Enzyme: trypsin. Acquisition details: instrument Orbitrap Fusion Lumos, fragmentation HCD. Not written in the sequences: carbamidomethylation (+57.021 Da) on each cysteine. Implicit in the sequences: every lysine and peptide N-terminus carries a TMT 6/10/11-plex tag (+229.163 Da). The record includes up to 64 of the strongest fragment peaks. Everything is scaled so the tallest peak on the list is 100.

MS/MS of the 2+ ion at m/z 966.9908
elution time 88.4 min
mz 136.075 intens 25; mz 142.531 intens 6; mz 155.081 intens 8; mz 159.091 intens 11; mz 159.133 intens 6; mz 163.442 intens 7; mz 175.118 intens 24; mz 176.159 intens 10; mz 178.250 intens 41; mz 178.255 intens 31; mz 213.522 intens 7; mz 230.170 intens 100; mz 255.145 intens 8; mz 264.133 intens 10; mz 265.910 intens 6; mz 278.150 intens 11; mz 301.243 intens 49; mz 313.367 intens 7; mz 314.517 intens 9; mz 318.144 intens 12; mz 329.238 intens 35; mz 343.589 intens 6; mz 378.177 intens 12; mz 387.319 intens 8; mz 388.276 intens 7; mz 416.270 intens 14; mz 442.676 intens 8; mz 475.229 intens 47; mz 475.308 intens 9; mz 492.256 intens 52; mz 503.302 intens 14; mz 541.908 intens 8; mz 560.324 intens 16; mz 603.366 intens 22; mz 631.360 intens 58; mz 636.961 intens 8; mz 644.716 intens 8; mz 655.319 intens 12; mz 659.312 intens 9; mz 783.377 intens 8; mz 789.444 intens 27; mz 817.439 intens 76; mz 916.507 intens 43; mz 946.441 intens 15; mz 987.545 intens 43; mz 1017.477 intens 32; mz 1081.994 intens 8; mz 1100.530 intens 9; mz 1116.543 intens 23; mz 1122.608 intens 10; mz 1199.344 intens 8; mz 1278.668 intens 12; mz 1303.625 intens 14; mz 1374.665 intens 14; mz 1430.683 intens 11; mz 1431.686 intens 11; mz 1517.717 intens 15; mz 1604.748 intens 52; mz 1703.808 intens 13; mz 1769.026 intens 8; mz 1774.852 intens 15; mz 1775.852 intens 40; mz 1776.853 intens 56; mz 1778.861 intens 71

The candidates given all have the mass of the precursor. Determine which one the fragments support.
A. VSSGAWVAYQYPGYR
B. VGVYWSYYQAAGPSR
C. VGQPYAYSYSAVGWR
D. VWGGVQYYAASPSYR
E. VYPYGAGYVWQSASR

Option A: VSSGAWVAYQYPGYR.

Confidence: 0.99
Matched peaks:
136.075 → Y immonium
155.081 → int. PG
159.091 → W immonium
175.118 → y1
230.170 → whole tag
301.243 → a1
318.144 → int. YPG
329.238 → b1
378.177 → y3-NH3
388.276 → a2
416.270 → b2
475.229 → y4-NH3
475.308 → a3
492.256 → y4
503.302 → b3
560.324 → b4
603.366 → a5
631.360 → b5
655.319 → y5
783.377 → y6
789.444 → a6
817.439 → b6
916.507 → b7
946.441 → y7
987.545 → b8
1017.477 → y8
1116.543 → y9
1278.668 → b10
1430.683 → y12
1431.686 → y12 isotope
1517.717 → y13
1604.748 → y14